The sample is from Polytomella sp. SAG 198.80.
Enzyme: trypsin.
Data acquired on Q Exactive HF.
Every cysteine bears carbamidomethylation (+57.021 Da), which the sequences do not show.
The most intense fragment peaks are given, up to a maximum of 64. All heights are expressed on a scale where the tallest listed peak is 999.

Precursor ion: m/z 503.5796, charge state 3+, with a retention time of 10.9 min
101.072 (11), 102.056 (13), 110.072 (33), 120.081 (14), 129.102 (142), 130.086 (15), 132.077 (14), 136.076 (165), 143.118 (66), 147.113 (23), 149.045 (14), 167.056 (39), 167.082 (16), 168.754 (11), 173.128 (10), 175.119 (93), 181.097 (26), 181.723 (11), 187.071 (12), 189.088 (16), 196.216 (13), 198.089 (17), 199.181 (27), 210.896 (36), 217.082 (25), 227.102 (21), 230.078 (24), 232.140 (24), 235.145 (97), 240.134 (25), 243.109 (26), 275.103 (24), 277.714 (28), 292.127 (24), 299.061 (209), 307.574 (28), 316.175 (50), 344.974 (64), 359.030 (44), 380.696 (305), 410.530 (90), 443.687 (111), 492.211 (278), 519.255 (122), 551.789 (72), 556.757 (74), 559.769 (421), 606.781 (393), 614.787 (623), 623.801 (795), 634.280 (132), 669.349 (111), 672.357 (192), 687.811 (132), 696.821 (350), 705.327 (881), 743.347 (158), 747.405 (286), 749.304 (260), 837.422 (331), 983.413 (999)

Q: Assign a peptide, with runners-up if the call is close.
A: VYQDKDEWNRR
How sure: secure, 99%

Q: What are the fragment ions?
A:
101.07  imm Q
102.06  imm E
136.08  imm Y
175.12  y1
235.15  a2
292.13  int. YQ
316.18  y4²⁺
380.70  y5²⁺
559.77  y8²⁺
614.79  y9-H2O²⁺
623.80  y9²⁺
696.82  y10-NH3²⁺
705.33  y10²⁺

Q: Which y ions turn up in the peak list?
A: y1, y4, y5, y8, y9 and y10.

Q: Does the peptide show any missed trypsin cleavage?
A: 2, located after K5 and R10.

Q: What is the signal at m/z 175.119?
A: m/z 175.119 is y1: the last residue (R), charge 1+.

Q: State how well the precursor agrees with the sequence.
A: The mass error is +0.1 ppm, as the calculated m/z is 503.5795.